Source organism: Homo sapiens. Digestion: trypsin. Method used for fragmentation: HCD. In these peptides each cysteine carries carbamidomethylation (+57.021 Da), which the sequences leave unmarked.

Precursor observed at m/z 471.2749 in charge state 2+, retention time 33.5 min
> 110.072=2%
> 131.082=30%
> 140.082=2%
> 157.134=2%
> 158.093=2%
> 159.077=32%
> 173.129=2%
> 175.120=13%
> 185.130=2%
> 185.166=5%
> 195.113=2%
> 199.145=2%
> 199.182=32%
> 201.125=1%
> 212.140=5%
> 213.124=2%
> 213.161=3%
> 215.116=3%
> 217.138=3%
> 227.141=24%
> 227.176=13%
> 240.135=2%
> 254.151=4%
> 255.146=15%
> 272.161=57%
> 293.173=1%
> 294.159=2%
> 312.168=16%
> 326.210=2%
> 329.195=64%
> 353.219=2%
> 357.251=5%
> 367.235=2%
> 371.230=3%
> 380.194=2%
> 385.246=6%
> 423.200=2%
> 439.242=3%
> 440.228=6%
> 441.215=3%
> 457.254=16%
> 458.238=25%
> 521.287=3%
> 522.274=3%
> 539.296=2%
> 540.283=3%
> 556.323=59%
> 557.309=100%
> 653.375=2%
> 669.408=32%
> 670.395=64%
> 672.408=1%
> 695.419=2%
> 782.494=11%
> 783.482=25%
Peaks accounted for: 175.120 = y(1) +R, 329.195 = y(3) +GP, 458.238 = y(4) +Q[Deamidated], 557.309 = y(5) +V, 670.395 = y(6) +I, 783.482 = y(7) +L, 159.077 = b(2) +SA, 272.161 = b(3) +L, 385.246 = b(4) +I, 158.093 = y(1)-NH3, 255.146 = y(2)-NH3, 312.168 = y(3)-NH3, 440.228 = y(4)-H2O, 441.215 = y(4)-NH3, 540.283 = y(5)-NH3, 254.151 = b(3)-H2O, 367.235 = b(4)-H2O, 131.082 = a(2), 357.251 = a(4), 157.134 = internal AL-CO, 185.130 = internal AL, 185.166 = internal IV-CO, 199.182 = internal LI-CO, 213.161 = internal IV, 227.176 = internal LI
Best hit: SALIVQ[Deamidated]GPR (0.99)
Modified residues: deamidation on Q6; Molecular formula: C41H72N12O13; Theoretical neutral mass: 940.5342 Da; Error: +1.1 ppm; Protein: Proton-activated chloride channel (PACC1, Q9H813); Protein positions: 167-175; Taxon: Homo sapiens; Measured neutral mass: 940.535 Da; Residues whose order the peaks leave open: S1-A2, G7-P8